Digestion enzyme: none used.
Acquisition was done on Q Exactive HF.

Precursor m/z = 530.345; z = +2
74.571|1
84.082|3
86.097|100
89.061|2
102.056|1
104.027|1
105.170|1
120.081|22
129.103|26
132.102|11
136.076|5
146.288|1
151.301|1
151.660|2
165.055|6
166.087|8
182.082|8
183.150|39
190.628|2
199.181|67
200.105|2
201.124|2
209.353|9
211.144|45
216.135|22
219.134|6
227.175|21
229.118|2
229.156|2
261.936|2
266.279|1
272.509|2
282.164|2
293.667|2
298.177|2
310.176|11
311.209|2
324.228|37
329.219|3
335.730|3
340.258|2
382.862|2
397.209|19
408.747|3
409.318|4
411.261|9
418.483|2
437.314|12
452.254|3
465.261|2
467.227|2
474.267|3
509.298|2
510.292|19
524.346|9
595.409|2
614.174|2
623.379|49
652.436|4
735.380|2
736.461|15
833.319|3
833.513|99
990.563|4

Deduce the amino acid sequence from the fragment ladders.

The 2+ precursor ion, m/z 530.345, has neutral mass 1058.675 Da.

The y ladder begins at 19.018 (water plus a proton) and is read from the C-terminus:
y1 182.082: +163.064 = Y
y2 310.176: +128.094 = K
y3 397.209: +87.033 = S
y4 510.292: +113.083 = L/I
y5 623.379: +113.087 = L/I
y6 736.461: +113.082 = L/I
y7 833.513: +97.052 = P
MH+ - last y ion: 226.17 = perhaps L/I + L/I

b series | from N-terminus | start H+ (1.007):
b2 227.175: +226.168 = perhaps L/I + L/I
b3 324.228: +97.053 = P
b4 437.314: +113.086 = L/I

Together the steps give {226.168}PLLLSKY, with each open stretch written as its mass. Any L could be I.

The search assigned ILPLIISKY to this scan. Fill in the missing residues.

IL weighs 226.168, for the gap of 226.168.
Total: 1058.674 Da calculated, 1058.675 Da from the precursor.

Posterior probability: 0.99
Peak identities:
imm(L/I): 86.10
y7: 833.51
a2: 199.18
y5: 623.38
internal LP: 211.14
internal LP-28: 183.15
b3: 324.23
internal SK: 216.14
b2: 227.18
y3: 397.21
y4: 510.29
y6: 736.46
b4: 437.31
y2: 310.18
internal PLIIS: 524.35
y1: 182.08
imm(Y): 136.08
a4: 409.32
internal PLIISK: 652.44
y7-17(2+): 408.75
internal ISK: 329.22
imm(K-17): 84.08
internal ISK-18: 311.21
internal IS: 201.12
internal LII: 340.26